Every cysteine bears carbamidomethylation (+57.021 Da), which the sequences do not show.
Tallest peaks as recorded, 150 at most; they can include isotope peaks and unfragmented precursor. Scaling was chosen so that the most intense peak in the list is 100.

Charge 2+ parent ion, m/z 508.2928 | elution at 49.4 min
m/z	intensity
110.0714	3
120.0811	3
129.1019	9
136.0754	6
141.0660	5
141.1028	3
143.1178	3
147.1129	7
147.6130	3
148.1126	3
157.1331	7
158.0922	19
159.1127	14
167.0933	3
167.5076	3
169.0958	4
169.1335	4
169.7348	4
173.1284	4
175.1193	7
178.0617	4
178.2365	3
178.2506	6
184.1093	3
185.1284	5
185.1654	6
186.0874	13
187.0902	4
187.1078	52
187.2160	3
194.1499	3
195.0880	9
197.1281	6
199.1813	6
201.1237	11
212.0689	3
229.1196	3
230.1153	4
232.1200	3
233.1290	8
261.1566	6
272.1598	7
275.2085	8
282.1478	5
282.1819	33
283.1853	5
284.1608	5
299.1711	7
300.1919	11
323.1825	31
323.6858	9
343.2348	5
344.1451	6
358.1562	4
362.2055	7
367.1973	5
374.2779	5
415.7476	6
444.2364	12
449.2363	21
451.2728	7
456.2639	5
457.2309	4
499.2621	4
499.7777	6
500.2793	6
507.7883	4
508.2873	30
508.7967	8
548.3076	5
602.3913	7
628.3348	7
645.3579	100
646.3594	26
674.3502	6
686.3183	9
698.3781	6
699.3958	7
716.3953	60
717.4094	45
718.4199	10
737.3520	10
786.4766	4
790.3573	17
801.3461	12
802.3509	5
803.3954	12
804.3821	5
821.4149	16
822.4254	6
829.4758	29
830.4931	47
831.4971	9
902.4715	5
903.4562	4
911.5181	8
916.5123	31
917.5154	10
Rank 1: VSIAPVSTNK [very strong]
Monoisotopic mass: 1014.5710 Da
Precursor mass error: +0.1 ppm
Explained intensity: 52%
Protein's organism: Caenorhabditis elegans
Fragment assignments: 645.3579 = y6 | 716.3953 = y7 | 187.1078 = b2 | 282.1819 = b3-H2O | 916.5123 = y9 | 323.1825 = y6 2+ | 829.4758 = y8 | 646.3594 = y6 isotope | 449.2363 = y4 | 159.1127 = a2 | 300.1919 = b3 | 201.1237 = internal SI | 917.5154 = y9 isotope | 129.1019 = y1-H2O | 323.6858 = y6 2+ isotope | 628.3348 = y6-NH3 | 147.1129 = y1 | 362.2055 = y3 | 272.1598 = internal SIA | 157.1331 = internal IA-CO | 698.3781 = y7-H2O | 261.1566 = y2 | 499.7777 = precursor-NH3 2+ | 197.1281 = internal PV | 500.2793 = precursor-NH3 2+ isotope | 185.1284 = internal IA | 548.3076 = y5 | 283.1853 = b3-H2O isotope | 284.1608 = internal PVS | 169.1335 = internal PV-CO | 169.0958 = b2-H2O | 173.1284 = internal SI-CO

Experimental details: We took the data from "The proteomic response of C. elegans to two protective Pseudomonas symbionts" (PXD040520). Sample organism: Caenorhabditis elegans. Conditions of this sample: material: whole body; genotype: wild type; treatment: Escherichia coli OP50 (control); time: 12 h post L4 (young adult); medium: peptone-free medium plates. Protease: trypsin. Fragmentation: HCD; instrument: Orbitrap Fusion Lumos.